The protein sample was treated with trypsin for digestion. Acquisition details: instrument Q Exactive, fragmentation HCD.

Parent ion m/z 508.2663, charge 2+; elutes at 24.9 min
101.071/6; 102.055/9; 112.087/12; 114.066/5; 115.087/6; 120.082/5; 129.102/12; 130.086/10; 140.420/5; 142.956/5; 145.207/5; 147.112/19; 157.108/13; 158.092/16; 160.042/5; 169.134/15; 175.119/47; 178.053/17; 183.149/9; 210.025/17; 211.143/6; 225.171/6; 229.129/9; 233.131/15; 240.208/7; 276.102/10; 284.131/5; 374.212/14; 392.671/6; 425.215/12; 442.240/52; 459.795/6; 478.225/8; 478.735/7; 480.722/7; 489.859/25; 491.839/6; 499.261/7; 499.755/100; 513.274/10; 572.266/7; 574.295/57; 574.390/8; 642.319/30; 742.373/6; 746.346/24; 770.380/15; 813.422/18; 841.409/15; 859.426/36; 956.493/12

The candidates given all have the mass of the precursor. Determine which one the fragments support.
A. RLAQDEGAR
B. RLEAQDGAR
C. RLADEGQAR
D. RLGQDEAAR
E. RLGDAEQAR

Which one? E, RLGDAEQAR.

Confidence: 99%
Annotated peaks: imm. Q 101.07 | imm. E 102.06 | imm. R-NH3 112.09 | y1-H2O 157.11 | y1-NH3 158.09 | y1 175.12 | y2-NH3 229.13 | y3 374.21 | b4-NH3 425.22 | b4 442.24 | p-H2O^2+ 499.26 | p-NH3^2+ 499.76 | b5 513.27 | y5 574.30 | b6 642.32 | y7 746.35 | b7 770.38 | a8 813.42 | b8 841.41 | y8 859.43